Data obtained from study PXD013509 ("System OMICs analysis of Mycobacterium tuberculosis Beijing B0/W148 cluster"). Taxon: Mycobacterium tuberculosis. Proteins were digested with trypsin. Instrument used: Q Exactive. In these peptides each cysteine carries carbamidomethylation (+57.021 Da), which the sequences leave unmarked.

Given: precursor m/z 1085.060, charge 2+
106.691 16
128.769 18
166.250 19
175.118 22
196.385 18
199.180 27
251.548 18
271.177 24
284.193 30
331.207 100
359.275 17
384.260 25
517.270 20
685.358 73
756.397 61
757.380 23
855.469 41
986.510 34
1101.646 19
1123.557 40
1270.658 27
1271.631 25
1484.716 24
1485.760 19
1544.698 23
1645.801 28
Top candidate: LLGAGITSDAFHMVAPAADGVR
Match probability: 0.90
Modified residues: none | Formula: C95H153N27O29S | Matched intensity: 57% | Bond coverage: 9 of 21 | Protein: 3-oxoacyl-[acyl-carrier-protein] synthase 1 (kasA, P9WQD9) | Observed mass: 2168.105 Da | Order not shown by the fragments: L1-G3, A4-F11, P16-A17, A18-D19, G20-V21
Matched peaks:
175.118 y1
199.180 a2
284.193 b3
331.207 y3
517.270 y5
685.358 y7
756.397 y8
855.469 y9
986.510 y10
1123.557 y11